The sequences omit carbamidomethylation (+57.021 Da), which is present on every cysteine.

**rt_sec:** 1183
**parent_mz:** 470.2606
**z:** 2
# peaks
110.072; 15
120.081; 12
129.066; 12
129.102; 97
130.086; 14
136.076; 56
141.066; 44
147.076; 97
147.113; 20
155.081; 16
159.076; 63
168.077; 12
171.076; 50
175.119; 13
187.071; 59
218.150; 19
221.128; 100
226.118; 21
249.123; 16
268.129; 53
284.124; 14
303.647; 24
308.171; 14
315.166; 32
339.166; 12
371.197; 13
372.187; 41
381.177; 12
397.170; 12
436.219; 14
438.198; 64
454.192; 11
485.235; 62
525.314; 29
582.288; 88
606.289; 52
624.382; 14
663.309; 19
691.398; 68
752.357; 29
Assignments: 147.113 y1; 691.398 y6; 249.123 b2; 129.102 y1-H2O; 130.086 y1-NH3; 221.128 a2; 120.081 F immonium
Peptide: TFSESLKK, 90%
Modifications: none; Elemental formula: C42H70N10O14; Explained intensity: 23%; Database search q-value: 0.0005; Measured neutral mass: 938.507 Da; Residues whose order the peaks leave open: T1-F2, S3-K7

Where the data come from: The analysed material came from Phaffia rhodozyma. The protein sample was treated with trypsin for digestion. Instrument: Q Exactive HF-X; fragmentation: HCD.